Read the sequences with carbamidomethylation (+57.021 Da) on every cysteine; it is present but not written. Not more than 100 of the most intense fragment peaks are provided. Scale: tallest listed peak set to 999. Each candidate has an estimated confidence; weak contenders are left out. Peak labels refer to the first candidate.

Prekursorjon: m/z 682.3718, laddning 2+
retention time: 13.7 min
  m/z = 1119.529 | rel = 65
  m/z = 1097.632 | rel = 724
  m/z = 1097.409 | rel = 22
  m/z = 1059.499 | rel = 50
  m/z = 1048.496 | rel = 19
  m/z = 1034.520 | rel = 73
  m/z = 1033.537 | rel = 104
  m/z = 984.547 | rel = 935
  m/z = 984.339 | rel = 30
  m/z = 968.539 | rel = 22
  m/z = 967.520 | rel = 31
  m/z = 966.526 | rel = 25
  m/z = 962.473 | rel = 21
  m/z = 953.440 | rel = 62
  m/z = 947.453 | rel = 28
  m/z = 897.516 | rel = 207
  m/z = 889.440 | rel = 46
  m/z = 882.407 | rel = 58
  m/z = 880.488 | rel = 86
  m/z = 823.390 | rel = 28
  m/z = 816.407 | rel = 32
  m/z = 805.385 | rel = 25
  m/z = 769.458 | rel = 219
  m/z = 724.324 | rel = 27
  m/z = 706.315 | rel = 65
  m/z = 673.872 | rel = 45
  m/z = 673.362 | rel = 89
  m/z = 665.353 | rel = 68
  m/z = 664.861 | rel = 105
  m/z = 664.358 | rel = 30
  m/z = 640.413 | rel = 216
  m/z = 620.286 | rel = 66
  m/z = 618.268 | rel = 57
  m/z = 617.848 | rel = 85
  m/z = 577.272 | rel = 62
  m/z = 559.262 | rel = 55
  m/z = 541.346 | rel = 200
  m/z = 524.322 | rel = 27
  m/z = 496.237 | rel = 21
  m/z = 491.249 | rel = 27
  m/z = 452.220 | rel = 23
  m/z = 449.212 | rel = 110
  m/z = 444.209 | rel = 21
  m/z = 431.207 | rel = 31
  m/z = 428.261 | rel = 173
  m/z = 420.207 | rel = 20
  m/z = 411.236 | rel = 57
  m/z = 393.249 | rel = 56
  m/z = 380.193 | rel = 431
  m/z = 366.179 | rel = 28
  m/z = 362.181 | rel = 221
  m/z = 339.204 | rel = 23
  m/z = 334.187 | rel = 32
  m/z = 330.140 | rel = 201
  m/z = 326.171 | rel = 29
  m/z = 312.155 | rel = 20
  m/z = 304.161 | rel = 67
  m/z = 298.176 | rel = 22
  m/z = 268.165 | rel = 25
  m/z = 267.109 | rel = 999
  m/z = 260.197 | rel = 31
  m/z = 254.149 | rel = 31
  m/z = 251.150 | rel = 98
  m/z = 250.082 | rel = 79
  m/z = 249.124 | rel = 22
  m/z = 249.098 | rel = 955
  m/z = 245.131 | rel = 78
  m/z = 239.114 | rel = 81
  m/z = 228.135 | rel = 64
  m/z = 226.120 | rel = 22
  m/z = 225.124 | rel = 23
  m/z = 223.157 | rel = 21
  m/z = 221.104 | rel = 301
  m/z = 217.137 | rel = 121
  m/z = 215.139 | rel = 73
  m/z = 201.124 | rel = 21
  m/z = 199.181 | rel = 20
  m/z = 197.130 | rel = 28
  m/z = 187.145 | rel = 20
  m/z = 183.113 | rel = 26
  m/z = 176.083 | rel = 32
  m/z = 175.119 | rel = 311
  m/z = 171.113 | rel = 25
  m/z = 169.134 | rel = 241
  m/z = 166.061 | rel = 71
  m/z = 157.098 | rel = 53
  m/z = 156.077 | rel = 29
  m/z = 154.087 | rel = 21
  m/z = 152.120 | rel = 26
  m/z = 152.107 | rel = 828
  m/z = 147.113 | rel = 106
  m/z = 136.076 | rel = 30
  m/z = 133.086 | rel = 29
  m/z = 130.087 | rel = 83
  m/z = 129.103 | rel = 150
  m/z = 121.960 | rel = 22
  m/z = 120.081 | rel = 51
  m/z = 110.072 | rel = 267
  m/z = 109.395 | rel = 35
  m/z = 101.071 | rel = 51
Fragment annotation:
101.071 → imm Q
110.072 → imm H
171.113 → int(LG)
175.119 → y1
183.113 → int(LS-H2O)
201.124 → int(LS)
223.157 → int(HL-CO)
239.114 → a2
249.098 → b2-H2O
251.150 → int(HL)
254.149 → int(GK[Crotonyl])
267.109 → b2
362.181 → b3-H2O
380.193 → b3
411.236 → y3-NH3
428.261 → y3
444.209 → int(SQEV)
449.212 → b4-H2O
524.322 → y4-NH3
541.346 → y4
577.272 → b5-H2O
617.848 → y10++
640.413 → y5
673.362 → p-H2O++
706.315 → b6-H2O
724.324 → b6
769.458 → y6
805.385 → b7-H2O
823.390 → b7
880.488 → y7-NH3
897.516 → y7
967.520 → y8-NH3
984.547 → y8
1097.632 → y9
Proposed sequence: EHLSQEVLGK[Crotonyl]R
Chance of being right: 99%
PTMs: crotonylation on K10
Cleavages seen: 9 of 10
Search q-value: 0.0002
From protein: Transcriptional regulatory protein CpxR (cpxR, P0AE89)
Protein's organism: Escherichia coli

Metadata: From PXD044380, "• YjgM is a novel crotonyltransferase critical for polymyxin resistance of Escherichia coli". Taxonomy: Escherichia coli. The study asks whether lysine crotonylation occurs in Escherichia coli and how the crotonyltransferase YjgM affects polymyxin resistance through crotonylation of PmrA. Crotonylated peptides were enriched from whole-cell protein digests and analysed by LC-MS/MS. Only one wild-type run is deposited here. Experimental condition: material: whole-cell protein; genotype: wild type; extract: crotonyl-lysine peptide enrichment. The proteins had been digested by trypsin. Acquired on Q Exactive with HCD.